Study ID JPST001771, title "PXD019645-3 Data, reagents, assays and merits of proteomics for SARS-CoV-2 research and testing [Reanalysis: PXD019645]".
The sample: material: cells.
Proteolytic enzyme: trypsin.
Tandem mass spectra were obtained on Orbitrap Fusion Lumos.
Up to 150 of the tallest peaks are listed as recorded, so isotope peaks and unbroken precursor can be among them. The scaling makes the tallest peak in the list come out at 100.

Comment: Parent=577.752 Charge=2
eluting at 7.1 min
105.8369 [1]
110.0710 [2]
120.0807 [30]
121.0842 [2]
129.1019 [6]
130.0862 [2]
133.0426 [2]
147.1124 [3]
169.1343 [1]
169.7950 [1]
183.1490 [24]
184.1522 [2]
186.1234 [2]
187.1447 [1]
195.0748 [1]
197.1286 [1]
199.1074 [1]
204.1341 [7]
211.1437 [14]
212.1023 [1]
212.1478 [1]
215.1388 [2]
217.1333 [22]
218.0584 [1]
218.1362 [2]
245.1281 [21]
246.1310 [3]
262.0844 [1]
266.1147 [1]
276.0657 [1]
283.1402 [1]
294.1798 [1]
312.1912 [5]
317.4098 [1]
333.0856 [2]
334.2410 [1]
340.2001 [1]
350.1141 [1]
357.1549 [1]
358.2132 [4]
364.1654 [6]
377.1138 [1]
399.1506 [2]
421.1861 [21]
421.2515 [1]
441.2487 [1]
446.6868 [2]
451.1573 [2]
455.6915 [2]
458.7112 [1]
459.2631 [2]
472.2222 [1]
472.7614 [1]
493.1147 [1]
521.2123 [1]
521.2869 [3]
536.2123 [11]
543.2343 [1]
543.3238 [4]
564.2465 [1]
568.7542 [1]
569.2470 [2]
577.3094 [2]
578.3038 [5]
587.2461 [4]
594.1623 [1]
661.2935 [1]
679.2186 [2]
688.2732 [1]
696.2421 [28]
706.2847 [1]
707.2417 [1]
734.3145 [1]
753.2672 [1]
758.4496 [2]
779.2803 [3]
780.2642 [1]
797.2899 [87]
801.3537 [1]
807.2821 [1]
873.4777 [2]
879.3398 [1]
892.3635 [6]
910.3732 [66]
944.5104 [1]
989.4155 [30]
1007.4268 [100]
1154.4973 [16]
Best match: FPLTC[+57.0215]DGC[+57.0215]GK - high
Modified residues: carbamidomethylation on C5 and carbamidomethylation on C8 | Chemical formula: C48H75N13O16S2 | Theoretical neutral mass: 1153.4896 Da | Explained intensity: 91% | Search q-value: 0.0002
Ion assignments: 147.1124 -> y1, 204.1341 -> y2, 364.1654 -> y3, 421.1861 -> y4, 536.2123 -> y5, 696.2421 -> y6, 797.2899 -> y7, 399.1506 -> y7^2, 910.3732 -> y8, 455.6915 -> y8^2, 1007.4268 -> y9, 245.1281 -> b2, 358.2132 -> b3, 459.2631 -> b4, 734.3145 -> b6, 129.1019 -> y1-H2O, 130.0862 -> y1-NH3, 186.1234 -> y2-H2O, 679.2186 -> y6-NH3, 779.2803 -> y7-H2O, 780.2642 -> y7-NH3, 892.3635 -> y8-H2O, 446.6868 -> y8-H2O^2, 989.4155 -> y9-H2O, 340.2001 -> b3-H2O, 441.2487 -> b4-H2O, 217.1333 -> a2, 1154.4973 -> precursor, 183.1490 -> internal-PL-CO, 187.1447 -> internal-LT-CO, 197.1286 -> internal-LT-H2O, 211.1437 -> internal-PL, 215.1388 -> internal-LT, 218.0584 -> internal-GC[+57.0215], 262.0844 -> internal-TC[+57.0215], 276.0657 -> internal-C[+57.0215]D, 294.1798 -> internal-PLT-H2O, 312.1912 -> internal-PLT, 333.0856 -> internal-C[+57.0215]DG, 377.1138 -> internal-TC[+57.0215]D, 472.2222 -> internal-PLTC[+57.0215], 493.1147 -> internal-C[+57.0215]DGC[+57.0215], 587.2461 -> internal-PLTC[+57.0215]D, 120.0807 -> imm(F), 133.0426 -> imm(C(cam)), 121.0842 -> imm(F) 13C, 184.1522 -> internal-PL-CO 13C, 212.1478 -> internal-PL 13C, 218.1362 -> a2 13C, 246.1310 -> b2 13C